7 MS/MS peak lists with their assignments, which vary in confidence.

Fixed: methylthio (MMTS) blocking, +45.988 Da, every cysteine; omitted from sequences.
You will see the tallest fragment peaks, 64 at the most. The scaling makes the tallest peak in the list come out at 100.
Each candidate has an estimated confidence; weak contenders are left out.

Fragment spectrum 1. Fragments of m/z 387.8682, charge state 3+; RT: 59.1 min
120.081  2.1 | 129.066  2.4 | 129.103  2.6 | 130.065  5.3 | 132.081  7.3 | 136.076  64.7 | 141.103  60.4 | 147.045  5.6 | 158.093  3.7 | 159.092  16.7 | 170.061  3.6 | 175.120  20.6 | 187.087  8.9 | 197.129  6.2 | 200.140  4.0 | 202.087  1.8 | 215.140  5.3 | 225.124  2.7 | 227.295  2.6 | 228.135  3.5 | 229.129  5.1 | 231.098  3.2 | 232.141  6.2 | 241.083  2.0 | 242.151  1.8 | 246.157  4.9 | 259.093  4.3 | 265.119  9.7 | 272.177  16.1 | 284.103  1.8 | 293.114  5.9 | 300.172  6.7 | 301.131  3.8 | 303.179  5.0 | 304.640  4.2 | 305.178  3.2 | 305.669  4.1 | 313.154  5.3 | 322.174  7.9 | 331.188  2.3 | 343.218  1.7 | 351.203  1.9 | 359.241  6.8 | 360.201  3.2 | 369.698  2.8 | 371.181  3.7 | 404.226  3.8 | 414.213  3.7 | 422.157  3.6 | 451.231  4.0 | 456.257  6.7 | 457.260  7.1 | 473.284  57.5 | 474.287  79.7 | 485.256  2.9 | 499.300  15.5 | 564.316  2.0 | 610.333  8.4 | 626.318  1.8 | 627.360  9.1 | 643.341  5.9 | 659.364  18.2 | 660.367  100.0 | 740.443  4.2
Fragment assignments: 136.076 -> immonium Y; 175.120 -> y1; 499.300 -> y5; 265.119 -> a2; 627.360 -> y6; 610.333 -> y6-NH3; 232.141 -> y2; 293.114 -> b2; 303.179 -> y3; 740.443 -> y7; 305.669 -> y6-NH3++; 158.093 -> y1-NH3; 422.157 -> b3; 305.178 -> y6-H2O++
Possible peptides: {"YEELQIT[-18.0106]AGR": "75%"}
Measured neutral mass: 1160.583 Da

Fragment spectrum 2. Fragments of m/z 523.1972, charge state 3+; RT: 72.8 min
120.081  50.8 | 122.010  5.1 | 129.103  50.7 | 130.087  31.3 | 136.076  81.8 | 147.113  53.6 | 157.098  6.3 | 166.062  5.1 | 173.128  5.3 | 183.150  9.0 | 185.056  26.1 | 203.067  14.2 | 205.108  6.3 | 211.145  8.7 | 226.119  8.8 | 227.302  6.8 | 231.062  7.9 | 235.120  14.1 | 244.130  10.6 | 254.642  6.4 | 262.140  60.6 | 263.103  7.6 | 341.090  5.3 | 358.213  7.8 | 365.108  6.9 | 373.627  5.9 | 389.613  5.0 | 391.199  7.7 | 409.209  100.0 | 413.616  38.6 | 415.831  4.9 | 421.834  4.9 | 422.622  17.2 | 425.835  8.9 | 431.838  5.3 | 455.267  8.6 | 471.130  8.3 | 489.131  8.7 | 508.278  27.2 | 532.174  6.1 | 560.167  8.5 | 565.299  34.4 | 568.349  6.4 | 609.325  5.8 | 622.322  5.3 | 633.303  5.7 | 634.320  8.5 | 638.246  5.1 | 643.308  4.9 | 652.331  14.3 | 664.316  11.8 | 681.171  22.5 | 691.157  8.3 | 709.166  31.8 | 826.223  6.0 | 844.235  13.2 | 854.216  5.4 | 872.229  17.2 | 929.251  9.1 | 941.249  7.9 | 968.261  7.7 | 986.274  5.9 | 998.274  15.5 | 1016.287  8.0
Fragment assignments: 409.209 -> y3; 136.076 -> immonium Y; 262.140 -> y2; 147.113 -> y1; 120.081 -> immonium F; 129.103 -> y1-H2O; 709.166 -> b6; 130.087 -> y1-NH3; 508.278 -> y4; 681.171 -> a6; 872.229 -> b7; 235.120 -> int(PH); 844.235 -> a7; 244.130 -> y2-H2O; 489.131 -> b4; 560.167 -> b5; 691.157 -> b6-H2O; 941.249 -> b8-H2O; 391.199 -> y3-H2O; 263.103 -> int(FD); 254.642 -> y4++; 205.108 -> y3++; 532.174 -> a5; 609.325 -> y5; 854.216 -> b7-H2O
Possible peptides: {"DDPHACYSTVFDK with an aluminium ion in place of three protons (+23.958 Da) (unlocalised)": "90%"}
Measured neutral mass: 1566.570 Da

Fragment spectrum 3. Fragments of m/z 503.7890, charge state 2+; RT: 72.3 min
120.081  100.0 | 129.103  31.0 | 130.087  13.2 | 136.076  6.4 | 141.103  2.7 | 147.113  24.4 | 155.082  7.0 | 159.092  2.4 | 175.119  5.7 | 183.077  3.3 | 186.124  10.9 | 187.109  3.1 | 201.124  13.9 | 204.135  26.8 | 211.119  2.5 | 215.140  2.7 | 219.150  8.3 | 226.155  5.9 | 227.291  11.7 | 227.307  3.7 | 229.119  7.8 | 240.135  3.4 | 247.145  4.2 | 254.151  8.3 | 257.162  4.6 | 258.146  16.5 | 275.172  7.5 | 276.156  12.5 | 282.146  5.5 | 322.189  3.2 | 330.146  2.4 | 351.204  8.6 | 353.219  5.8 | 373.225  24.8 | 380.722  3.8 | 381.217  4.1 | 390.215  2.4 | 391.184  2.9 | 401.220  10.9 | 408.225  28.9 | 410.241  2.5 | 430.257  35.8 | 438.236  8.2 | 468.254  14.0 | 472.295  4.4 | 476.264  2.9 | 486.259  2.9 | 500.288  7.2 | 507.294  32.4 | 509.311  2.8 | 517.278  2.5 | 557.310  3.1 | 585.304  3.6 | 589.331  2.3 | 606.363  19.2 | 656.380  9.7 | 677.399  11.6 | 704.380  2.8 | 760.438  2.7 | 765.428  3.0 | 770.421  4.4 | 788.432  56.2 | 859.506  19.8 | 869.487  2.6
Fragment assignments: 120.081 -> immonium F; 430.257 -> y9++; 507.294 -> y5; 129.103 -> y1-H2O; 408.225 -> y4; 204.135 -> y2; 373.225 -> a4; 147.113 -> y1; 859.506 -> y9; 606.363 -> y6; 130.087 -> y1-NH3; 677.399 -> y7; 401.220 -> b4; 186.124 -> y2-H2O; 656.380 -> b7; 351.204 -> y3; 254.151 -> y5++; 219.150 -> a2; 500.288 -> b5; 155.082 -> int(T[-18.0106]A); 353.219 -> int(VT[-18.0106]AV); 472.295 -> a5; 247.145 -> b2; 380.722 -> y8++; 187.109 -> y2-NH3; 760.438 -> y8; 390.215 -> y4-H2O; 589.331 -> y6-NH3
Possible peptides: {"FVT[-18.0106]AVVGFGK": "90%"}
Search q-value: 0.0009
Measured neutral mass: 1005.563 Da

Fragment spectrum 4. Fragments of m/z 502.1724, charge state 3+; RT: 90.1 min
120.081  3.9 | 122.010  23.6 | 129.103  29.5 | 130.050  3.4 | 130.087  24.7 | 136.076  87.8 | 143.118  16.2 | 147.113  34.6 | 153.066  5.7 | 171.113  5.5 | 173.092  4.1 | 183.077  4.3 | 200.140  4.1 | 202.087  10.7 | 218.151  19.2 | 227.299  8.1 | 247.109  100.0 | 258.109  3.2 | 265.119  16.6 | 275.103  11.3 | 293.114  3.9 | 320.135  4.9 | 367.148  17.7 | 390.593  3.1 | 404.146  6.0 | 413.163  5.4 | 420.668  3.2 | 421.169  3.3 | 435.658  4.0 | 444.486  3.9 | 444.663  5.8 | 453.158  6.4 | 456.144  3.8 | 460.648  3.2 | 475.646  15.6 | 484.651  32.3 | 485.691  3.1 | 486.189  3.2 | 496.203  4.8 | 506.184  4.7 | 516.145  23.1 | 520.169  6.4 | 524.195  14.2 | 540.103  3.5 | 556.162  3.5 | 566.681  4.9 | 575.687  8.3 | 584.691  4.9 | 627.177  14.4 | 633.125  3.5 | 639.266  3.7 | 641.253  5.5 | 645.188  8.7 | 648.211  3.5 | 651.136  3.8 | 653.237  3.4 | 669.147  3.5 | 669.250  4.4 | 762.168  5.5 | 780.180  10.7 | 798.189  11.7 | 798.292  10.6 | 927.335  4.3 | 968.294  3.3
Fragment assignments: 136.076 -> immonium Y; 147.113 -> y1; 129.103 -> y1-H2O; 130.087 -> y1-NH3; 516.145 -> y4; 218.151 -> y2; 367.148 -> y3; 265.119 -> a2; 627.177 -> y5-H2O; 798.189 -> y6; 275.103 -> b2-H2O; 780.180 -> y6-H2O; 645.188 -> y5; 404.146 -> b3-H2O; 173.092 -> int(AT); 200.140 -> y2-H2O; 293.114 -> b2; 456.144 -> y7++; 390.593 -> y6-H2O++
Possible peptides: {"EYEATLEECCAK plus an aluminium ion in place of three protons (+23.958 Da), site not determined": "90%"}
Measured neutral mass: 1503.495 Da

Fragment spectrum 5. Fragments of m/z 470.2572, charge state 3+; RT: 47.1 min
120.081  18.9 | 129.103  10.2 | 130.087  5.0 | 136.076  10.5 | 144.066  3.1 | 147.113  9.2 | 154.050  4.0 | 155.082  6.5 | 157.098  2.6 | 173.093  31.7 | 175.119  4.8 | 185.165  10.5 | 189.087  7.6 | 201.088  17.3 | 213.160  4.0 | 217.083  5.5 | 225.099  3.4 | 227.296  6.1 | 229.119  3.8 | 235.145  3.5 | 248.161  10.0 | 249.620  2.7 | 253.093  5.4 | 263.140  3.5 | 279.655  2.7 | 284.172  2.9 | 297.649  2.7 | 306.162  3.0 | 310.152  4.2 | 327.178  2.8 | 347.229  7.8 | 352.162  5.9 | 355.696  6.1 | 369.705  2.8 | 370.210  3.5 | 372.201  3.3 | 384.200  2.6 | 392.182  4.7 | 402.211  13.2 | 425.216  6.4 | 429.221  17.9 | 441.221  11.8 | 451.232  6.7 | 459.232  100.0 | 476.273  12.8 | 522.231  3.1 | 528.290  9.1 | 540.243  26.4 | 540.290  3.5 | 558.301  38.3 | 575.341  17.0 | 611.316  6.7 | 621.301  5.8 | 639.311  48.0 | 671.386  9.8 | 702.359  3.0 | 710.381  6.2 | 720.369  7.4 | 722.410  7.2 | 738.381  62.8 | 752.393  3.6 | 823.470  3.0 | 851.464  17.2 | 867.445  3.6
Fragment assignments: 459.232 -> y5; 738.381 -> b7; 639.311 -> b6; 558.301 -> y6; 540.243 -> b5; 851.464 -> b8; 402.211 -> y4; 441.221 -> y5-H2O; 185.165 -> int(VL-CO); 129.103 -> int(VG-CO); 671.386 -> y7; 189.087 -> b2; 720.369 -> b7-H2O; 451.232 -> int(VHDV); 611.316 -> a6; 425.216 -> b4; 710.381 -> a7; 352.162 -> int(VHD); 621.301 -> b6-H2O; 253.093 -> int(HD); 175.119 -> y1; 213.160 -> int(VL); 540.290 -> y6-H2O; 225.099 -> int(HD-CO); 522.231 -> b5-H2O; 823.470 -> a8; 327.178 -> y3-H2O; 279.655 -> y6++; 384.200 -> y4-H2O; 157.098 -> int(VG)
Possible peptides: {"STVHDVVLVGGST[-18.0106]R": "55%", "STVHDVVLVGGS[-18.0106]TR": "35%"}
The site of the modification is ambiguous.
Measured neutral mass: 1407.750 Da

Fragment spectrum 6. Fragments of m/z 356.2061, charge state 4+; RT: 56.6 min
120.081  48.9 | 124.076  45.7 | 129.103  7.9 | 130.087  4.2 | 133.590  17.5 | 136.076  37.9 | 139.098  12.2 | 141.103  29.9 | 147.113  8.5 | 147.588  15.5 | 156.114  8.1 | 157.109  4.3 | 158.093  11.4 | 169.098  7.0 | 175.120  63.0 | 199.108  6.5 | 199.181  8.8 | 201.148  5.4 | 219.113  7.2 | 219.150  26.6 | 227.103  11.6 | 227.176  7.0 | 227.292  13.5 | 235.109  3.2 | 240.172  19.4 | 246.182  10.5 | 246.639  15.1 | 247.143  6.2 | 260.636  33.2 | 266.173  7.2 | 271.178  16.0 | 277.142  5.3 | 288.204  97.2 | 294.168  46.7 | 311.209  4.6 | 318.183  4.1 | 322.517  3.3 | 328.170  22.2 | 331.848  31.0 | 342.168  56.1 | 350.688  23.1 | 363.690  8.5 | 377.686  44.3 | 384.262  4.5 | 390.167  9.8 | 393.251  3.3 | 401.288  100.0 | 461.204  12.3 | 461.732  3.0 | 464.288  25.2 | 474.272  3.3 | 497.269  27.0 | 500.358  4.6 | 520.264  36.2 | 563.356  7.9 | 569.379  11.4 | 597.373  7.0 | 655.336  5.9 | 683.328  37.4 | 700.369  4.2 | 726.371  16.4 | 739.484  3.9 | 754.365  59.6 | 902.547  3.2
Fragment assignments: 401.288 -> y3; 288.204 -> y2; 175.120 -> y1; 754.365 -> b6; 342.168 -> b5++; 294.168 -> b2; 377.686 -> b6++; 136.076 -> immonium Y; 683.328 -> b5; 520.264 -> b4; 260.636 -> b4++; 141.103 -> int(VS[-18.0106]-CO); 726.371 -> a6; 271.178 -> y2-NH3; 147.588 -> b2++; 461.204 -> int(PEYA); 227.103 -> int(PE); 158.093 -> y1-NH3; 569.379 -> y5; 390.167 -> int(PEY); 199.181 -> int(LL-CO); 266.173 -> a2; 169.098 -> int(VS[-18.0106]); 227.176 -> int(LL); 199.108 -> int(PE-CO); 655.336 -> a5; 201.148 -> y3++; 277.142 -> b2-NH3; 500.358 -> y4; 384.262 -> y3-NH3; 157.109 -> y1-H2O; 739.484 -> y7; 235.109 -> int(YA); 902.547 -> y8; 461.732 -> b8++
Possible peptides: {"RHPEYAVS[-18.0106]VLLR": "90%"}
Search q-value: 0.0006
Measured neutral mass: 1420.795 Da

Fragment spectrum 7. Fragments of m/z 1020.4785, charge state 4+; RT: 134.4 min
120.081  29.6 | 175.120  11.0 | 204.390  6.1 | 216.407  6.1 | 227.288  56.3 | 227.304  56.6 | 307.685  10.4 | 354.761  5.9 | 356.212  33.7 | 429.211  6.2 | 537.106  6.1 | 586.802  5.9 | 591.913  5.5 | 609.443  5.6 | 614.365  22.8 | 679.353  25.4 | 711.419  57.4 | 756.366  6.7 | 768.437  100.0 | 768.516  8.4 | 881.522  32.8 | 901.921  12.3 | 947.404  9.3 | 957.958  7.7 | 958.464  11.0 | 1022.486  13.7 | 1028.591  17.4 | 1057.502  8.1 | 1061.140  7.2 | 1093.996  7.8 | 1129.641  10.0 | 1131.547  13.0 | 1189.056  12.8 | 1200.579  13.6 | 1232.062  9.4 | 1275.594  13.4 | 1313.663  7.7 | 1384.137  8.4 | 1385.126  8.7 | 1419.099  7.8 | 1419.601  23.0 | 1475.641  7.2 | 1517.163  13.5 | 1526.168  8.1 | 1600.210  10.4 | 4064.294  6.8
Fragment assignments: 768.437 -> y8; 711.419 -> y7; 356.212 -> y7++; 881.522 -> y9; 120.081 -> immonium F; 679.353 -> b7; 1419.601 -> b27++ isotope; 614.365 -> y6; 1028.591 -> y10; 1200.579 -> b12; 1517.163 -> b29-H2O++; 1275.594 -> y24++; 958.464 -> y18++ isotope; 175.120 -> y1; 307.685 -> y6++; 1129.641 -> y11; 1232.062 -> y23++; 1057.502 -> y20++; 1526.168 -> b29++; 1419.099 -> b27++; 1313.663 -> b13; 957.958 -> y18++; 1475.641 -> b28++; 756.366 -> b15-H2O++; 429.211 -> b5
Possible peptides: {"TGAQAIHPGYGFLSESSDFAQLCEDSGLTFIGPPASAIR with a sodium ion in place of a proton (+21.982 Da); the site is not settled": "40%"}
Measured neutral mass: 4077.885 Da

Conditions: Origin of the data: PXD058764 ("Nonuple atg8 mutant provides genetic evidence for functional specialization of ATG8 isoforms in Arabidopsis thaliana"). The specimen is from Arabidopsis thaliana. Recorded for this sample: strain: Col-0; material: seedlings, 7-day-old; extract: streptavidin pull-down of biotinylated proteins, on-bead trypsin digest. Digestion: trypsin. Instrument: Orbitrap Exploris 480, HCD.